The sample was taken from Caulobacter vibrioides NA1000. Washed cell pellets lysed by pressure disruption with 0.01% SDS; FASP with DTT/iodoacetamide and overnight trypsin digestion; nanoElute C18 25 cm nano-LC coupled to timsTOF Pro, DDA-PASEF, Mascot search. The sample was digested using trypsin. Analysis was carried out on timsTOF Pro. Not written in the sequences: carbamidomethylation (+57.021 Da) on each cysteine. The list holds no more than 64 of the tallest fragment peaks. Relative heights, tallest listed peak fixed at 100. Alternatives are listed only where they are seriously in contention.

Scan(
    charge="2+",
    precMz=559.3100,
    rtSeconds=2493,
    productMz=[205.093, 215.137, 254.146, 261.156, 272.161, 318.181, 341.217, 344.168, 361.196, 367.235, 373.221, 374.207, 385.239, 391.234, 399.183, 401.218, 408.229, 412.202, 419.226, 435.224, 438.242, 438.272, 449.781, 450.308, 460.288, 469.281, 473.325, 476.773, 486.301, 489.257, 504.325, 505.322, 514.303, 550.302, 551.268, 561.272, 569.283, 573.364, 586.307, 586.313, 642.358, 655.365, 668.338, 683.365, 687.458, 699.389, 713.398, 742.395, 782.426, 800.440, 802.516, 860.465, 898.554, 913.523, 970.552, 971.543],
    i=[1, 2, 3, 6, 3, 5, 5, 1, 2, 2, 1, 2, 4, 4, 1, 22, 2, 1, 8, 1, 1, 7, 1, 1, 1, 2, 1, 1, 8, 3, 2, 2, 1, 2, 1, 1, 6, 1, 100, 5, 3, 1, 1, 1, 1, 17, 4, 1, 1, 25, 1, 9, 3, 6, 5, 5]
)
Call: FGLTIPQWR - 99%
Intensity explained: 69% | Bond coverage: 7 of 8 | Protein match: MarR-family transcriptional regulator (CCNA_02270, A0A0H3C9E7) | Residues: 49-57 | Taxon: Caulobacter vibrioides
Fragment annotation:
b2+	205.093
LT internal	215.137
GLT internal	272.161
b3+	318.181
y2-NH3+	344.168
y2+	361.196
a4+	391.234
b4-H2O+	401.218
b4+	419.226
y8-H2O++	476.773
y3+	489.257
b5-H2O+	514.303
precursor-H2O++	550.302
y4-NH3+	569.283
y4+	586.307
y5+	699.389
y6-H2O+	782.426
y6+	800.440
y7+	913.523
y8+	970.552